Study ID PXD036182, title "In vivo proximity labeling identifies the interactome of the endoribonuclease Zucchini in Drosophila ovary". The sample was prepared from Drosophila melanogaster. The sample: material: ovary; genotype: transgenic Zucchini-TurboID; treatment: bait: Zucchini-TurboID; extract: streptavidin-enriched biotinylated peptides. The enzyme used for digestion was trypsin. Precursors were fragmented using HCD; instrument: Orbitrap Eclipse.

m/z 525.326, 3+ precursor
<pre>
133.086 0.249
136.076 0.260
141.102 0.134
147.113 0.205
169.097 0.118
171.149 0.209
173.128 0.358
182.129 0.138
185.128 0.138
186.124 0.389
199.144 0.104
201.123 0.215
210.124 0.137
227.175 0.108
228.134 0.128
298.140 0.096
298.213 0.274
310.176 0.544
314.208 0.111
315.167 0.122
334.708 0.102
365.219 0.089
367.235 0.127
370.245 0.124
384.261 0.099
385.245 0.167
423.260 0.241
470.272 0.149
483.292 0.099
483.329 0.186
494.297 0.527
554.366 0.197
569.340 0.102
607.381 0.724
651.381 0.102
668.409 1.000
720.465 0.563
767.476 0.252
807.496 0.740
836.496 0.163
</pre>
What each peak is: 147.113 (y1); 310.176 (y2); 423.260 (y3); 494.297 (y4); 607.381 (y5); 720.465 (y6); 807.496 (y7); 199.144 (b2); 384.261 (b3); 483.329 (b4); 554.366 (b5); 668.409 (b6); 334.708 (b6(2+)); 767.476 (b7); 367.235 (b3-NH3); 651.381 (b6-NH3); 836.496 (b8-H2O); 171.149 (a2); 173.128 (internal SL-CO); 185.128 (internal LA); 201.123 (internal SL); 227.175 (internal LL); 298.213 (internal LLA); 314.208 (internal SLL); 385.245 (internal SLLA); 470.272 (internal K(cam)VAN); 136.076 (Y immonium)
Proposed sequence: VVK(cam)VANVSLLALYK (possible); else (cam)-VVKVANVSLLALYK (unlikely)
From protein: Small ribosomal subunit protein uS12 (RpS23, Q8T3U2)
Residues: 122-135
Species: Drosophila melanogaster
Neutral mass: 1572.956 Da